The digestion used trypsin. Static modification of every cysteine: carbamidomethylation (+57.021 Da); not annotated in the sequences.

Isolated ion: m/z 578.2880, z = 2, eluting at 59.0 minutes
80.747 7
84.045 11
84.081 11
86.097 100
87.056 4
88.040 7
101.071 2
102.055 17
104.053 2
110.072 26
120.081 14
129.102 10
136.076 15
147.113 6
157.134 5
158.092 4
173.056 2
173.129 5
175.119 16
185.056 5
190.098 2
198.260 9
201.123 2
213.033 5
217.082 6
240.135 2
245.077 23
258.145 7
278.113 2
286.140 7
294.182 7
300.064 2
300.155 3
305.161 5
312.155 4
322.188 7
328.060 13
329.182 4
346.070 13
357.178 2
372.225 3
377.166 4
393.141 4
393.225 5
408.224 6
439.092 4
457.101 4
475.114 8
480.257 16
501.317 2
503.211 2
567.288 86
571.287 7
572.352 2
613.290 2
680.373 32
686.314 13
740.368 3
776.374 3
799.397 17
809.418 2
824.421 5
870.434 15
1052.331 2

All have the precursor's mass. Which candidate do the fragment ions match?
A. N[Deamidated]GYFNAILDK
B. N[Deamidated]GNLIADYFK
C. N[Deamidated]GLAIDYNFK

C; N[Deamidated]GLAIDYNFK. Matched b and y ions: 2 for A, 3 for B and 10 for C.

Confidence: near certain, 98%
Fragment matches: 84.08 is imm. K-NH3, 86.10 is imm. L/I, 87.06 is imm. N, 88.04 is a1, 120.08 is imm. F, 129.10 is y1-H2O, 136.08 is imm. Y, 147.11 is y1, 173.06 is b2, 258.15 is a3, 278.11 is internal-YN, 286.14 is b3, 294.18 is y2, 300.16 is internal-AID, 329.18 is a4, 357.18 is b4, 393.14 is internal-DYN, 408.22 is y3, 571.29 is y4, 686.31 is y5, 799.40 is y6, 870.43 is y7